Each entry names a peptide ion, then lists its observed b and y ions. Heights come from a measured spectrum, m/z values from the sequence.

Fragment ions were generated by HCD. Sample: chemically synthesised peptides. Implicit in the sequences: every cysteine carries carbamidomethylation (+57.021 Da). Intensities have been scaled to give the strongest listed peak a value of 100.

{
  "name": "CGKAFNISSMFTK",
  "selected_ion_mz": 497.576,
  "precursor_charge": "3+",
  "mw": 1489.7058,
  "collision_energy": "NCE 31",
  "mz": [147.113, 248.160, 339.655, 346.154, 395.229, 396.197, 417.191, 439.713, 526.269, 564.260, 613.301, 678.303, 700.333, 791.387, 813.417, 965.451],
  "rel_int": [11, 15, 8, 2, 16, 2, 5, 2, 12, 15, 37, 47, 100, 9, 15, 2],
  "ion": ["y1", "y2", "b6++", "b3", "y3", "b7++", "b4", "b8++", "y4", "b5", "y5", "b6", "y6", "b7", "y7", "b9"]
}

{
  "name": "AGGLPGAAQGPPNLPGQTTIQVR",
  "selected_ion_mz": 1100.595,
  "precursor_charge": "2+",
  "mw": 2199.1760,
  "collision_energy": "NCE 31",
  "mz": [129.066, 175.119, 186.087, 274.187, 299.171, 396.224, 402.246, 453.246, 515.330, 524.283, 595.320, 616.378, 710.899, 717.425, 723.378, 739.410, 780.400, 803.439, 845.484, 877.453, 902.505, 951.513, 999.558, 1008.055, 1088.548, 1112.642, 1201.632, 1226.685, 1323.738, 1420.791, 1477.812, 1605.871, 1676.908, 1747.945, 1804.966, 1902.019],
  "rel_int": [1, 11, 7, 6, 6, 3, 15, 4, 5, 11, 12, 6, 33, 11, 10, 4, 11, 1, 2, 2, 6, 47, 100, 1, 2, 13, 5, 3, 14, 40, 48, 15, 11, 1, 2, 5],
  "ion": ["b2", "y1", "b3", "y2", "b4", "b5", "y3", "b6", "y4", "b7", "b8", "y5", "y13++", "y6", "b9", "y14++", "b10", "y15++", "y7", "b11", "y8", "y19++", "y9", "y20++", "b13", "y10", "b14", "y11", "y12", "y13", "y14", "y15", "y16", "y17", "y18", "y19"]
}

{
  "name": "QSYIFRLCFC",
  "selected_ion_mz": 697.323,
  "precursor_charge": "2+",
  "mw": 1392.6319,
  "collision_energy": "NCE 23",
  "mz": [179.048, 216.098, 326.117, 379.161, 454.753, 486.148, 492.245, 508.246, 534.768, 599.232, 608.303, 633.294, 639.314, 755.333, 795.415, 902.401, 908.499, 1015.485, 1068.530, 1178.549, 1215.598, 1265.581],
  "rel_int": [59, 24, 73, 28, 3, 22, 10, 8, 5, 10, 7, 2, 2, 35, 8, 100, 11, 48, 24, 45, 15, 12],
  "ion": ["y1", "b2", "y2", "b3", "b7++", "y3", "b4", "y7++", "b8++", "y4", "b9++", "y9++", "b5", "y5", "b6", "y6", "b7", "y7", "b8", "y8", "b9", "y9"]
}

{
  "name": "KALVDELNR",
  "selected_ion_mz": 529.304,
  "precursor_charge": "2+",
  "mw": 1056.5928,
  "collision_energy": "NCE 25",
  "mz": [175.119, 200.139, 289.162, 313.223, 402.246, 412.292, 429.738, 527.319, 531.289, 646.315, 656.361, 745.384, 858.468, 883.488, 929.505],
  "rel_int": [15, 23, 4, 22, 12, 27, 5, 25, 41, 67, 5, 59, 100, 4, 100],
  "ion": ["y1", "b2", "y2", "b3", "y3", "b4", "y7++", "b5", "y4", "y5", "b6", "y6", "y7", "b8", "y8"]
}

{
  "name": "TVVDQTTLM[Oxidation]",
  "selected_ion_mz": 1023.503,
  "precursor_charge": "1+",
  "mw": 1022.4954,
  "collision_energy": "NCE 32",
  "mz": [166.053, 201.123, 279.137, 300.192, 380.185, 415.219, 481.233, 543.277, 609.291, 644.325, 724.318, 745.373],
  "rel_int": [88, 90, 100, 38, 34, 43, 51, 34, 18, 31, 7, 10],
  "ion": ["y1", "b2", "y2", "b3", "y3", "b4", "y4", "b5", "y5", "b6", "y6", "b7"]
}

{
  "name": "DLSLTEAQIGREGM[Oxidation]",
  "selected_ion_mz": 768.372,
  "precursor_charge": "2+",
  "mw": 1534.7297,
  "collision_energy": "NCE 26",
  "mz": [166.053, 223.075, 229.118, 316.150, 352.117, 429.234, 439.213, 503.735, 508.218, 530.282, 554.259, 565.240, 592.817, 610.801, 654.317, 657.338, 659.325, 678.324, 685.849, 710.859, 730.362, 806.383, 858.420, 877.420, 971.504, 1006.462, 1028.526, 1107.510, 1184.627, 1220.594, 1307.626, 1313.670, 1370.691],
  "rel_int": [14, 16, 16, 34, 8, 9, 1, 1, 18, 16, 7, 100, 1, 9, 10, 1, 9, 52, 1, 1, 14, 41, 13, 56, 12, 38, 2, 52, 12, 6, 5, 6, 3],
  "ion": ["y1", "y2", "b2", "b3", "y3", "b4", "y8++", "y9++", "y4", "b5", "y10++", "y5", "b11++", "y11++", "y12++", "b12++", "b6", "y6", "b13++", "y13++", "b7", "y7", "b8", "y8", "b9", "y9", "b10", "y10", "b11", "y11", "y12", "b12", "b13"]
}

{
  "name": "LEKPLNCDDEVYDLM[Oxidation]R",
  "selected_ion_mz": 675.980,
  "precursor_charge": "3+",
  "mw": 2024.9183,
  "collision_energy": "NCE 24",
  "mz": [175.119, 243.134, 322.154, 348.208, 357.168, 371.229, 406.702, 428.223, 435.238, 485.737, 543.250, 550.265, 581.366, 607.772, 657.306, 666.266, 695.409, 713.329, 723.287, 738.837, 796.351, 812.397, 828.356, 855.439, 892.403, 941.440, 956.924, 970.466, 1056.467, 1085.493, 1171.494, 1214.536, 1313.604],
  "rel_int": [4, 17, 4, 1, 13, 6, 6, 1, 14, 5, 11, 34, 5, 18, 7, 3, 4, 100, 3, 2, 5, 25, 14, 2, 23, 8, 6, 3, 8, 5, 3, 20, 8],
  "ion": ["y1", "b2", "y2", "b6++", "y5++", "b3", "y6++", "b7++", "y3", "b8++", "b9++", "y4", "b5", "b10++", "b11++", "y10++", "b6", "y5", "y11++", "b12++", "b13++", "y6", "y13++", "b7", "y14++", "y7", "y15++", "b8", "y8", "b9", "y9", "b10", "b11"]
}

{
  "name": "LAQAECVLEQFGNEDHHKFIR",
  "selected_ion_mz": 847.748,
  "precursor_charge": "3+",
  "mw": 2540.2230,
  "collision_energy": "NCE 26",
  "mz": [175.119, 185.128, 288.203, 313.187, 384.224, 419.246, 435.271, 476.759, 513.267, 563.366, 598.302, 626.813, 673.297, 700.347, 700.425, 764.376, 772.366, 828.898, 837.484, 885.440, 885.450, 934.974, 952.511, 1014.989, 1079.510, 1081.554, 1115.029, 1179.058, 1214.577, 1252.618, 1399.687, 1527.745],
  "rel_int": [9, 18, 3, 34, 10, 7, 9, 3, 8, 6, 3, 13, 3, 16, 10, 10, 6, 33, 13, 56, 56, 23, 5, 60, 69, 3, 100, 23, 8, 5, 4, 2],
  "ion": ["y1", "b2", "y2", "b3", "b4", "y6++", "y3", "y7++", "b5", "y4", "y9++", "y10++", "b6", "y11++", "y5", "y12++", "b7", "y13++", "y6", "y14++", "b8", "y15++", "y7", "y16++", "y17++", "y8", "y18++", "y19++", "y20++", "y10", "y11", "y12"]
}

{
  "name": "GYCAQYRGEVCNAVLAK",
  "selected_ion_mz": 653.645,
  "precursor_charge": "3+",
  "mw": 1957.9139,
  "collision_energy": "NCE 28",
  "mz": [147.113, 218.150, 221.092, 331.234, 381.123, 388.210, 430.302, 437.744, 452.160, 501.340, 608.827, 615.382, 690.359, 754.388, 775.413, 789.906, 869.922, 874.482, 951.453, 1060.546, 1085.447],
  "rel_int": [12, 14, 13, 13, 15, 2, 4, 3, 2, 3, 9, 7, 23, 44, 8, 81, 100, 4, 2, 3, 3],
  "ion": ["y1", "y2", "b2", "y3", "b3", "y7++", "y4", "y8++", "b4", "y5", "y11++", "y6", "y12++", "y13++", "y7", "y14++", "y15++", "y8", "y16++", "y10", "b9"]
}

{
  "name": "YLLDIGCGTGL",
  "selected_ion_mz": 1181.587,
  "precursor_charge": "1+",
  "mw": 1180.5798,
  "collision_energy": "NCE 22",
  "mz": [277.155, 290.171, 347.193, 390.239, 505.266, 507.223, 564.245, 618.350, 675.371, 677.329, 792.356, 835.402, 892.423, 905.440, 993.471, 1018.524, 1050.492],
  "rel_int": [2, 1, 2, 2, 24, 25, 100, 28, 14, 44, 34, 35, 20, 31, 64, 2, 27],
  "ion": ["b2", "y3", "y4", "b3", "b4", "y5", "y6", "b5", "b6", "y7", "y8", "b7", "b8", "y9", "b9", "y10", "b10"]
}